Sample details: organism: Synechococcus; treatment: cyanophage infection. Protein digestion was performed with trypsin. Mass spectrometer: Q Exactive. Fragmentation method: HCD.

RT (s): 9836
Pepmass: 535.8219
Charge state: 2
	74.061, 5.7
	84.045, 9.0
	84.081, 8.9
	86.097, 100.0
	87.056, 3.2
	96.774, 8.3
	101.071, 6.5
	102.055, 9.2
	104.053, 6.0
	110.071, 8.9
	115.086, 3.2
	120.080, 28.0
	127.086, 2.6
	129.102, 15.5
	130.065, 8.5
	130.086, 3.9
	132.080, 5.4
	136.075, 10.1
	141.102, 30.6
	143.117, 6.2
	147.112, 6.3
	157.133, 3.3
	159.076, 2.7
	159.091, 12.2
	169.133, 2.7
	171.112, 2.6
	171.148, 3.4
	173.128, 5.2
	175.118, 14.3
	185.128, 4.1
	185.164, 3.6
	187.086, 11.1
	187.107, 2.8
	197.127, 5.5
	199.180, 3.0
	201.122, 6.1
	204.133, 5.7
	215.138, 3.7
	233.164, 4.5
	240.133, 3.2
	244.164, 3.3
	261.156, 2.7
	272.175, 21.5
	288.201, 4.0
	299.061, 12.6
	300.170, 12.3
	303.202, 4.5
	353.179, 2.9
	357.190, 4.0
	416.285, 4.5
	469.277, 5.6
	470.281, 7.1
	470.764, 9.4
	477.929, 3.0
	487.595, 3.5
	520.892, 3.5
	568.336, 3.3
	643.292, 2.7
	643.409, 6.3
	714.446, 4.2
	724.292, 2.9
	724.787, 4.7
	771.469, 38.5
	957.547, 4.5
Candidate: LWGAGAVLVGK (99%)
Calculated monoisotopic mass: 1069.6284 Da | Mass error: +0.8 ppm | Bonds covered: 8 of 10 | Observed mass: 1069.629 Da | Residues the ladder does not order: G5-V7
Peak annotations:
| m/z | ion |
|---|---|
| 147.112 | y1 |
| 204.133 | y2 |
| 303.202 | y3 |
| 416.285 | y4 |
| 643.409 | y7 |
| 714.446 | y8 |
| 771.469 | y9 |
| 957.547 | y10 |
| 300.170 | b2 |
| 357.190 | b3 |
| 129.102 | y1-H2O |
| 130.086 | y1-NH3 |
| 187.107 | y2-NH3 |
| 470.764 | y10-NH3++ |
| 272.175 | a2 |
| 143.117 | internal AV-CO |
| 171.112 | internal AV |
| 84.081 | imm K-NH3 |
| 86.097 | imm L/I |
| 159.091 | imm W |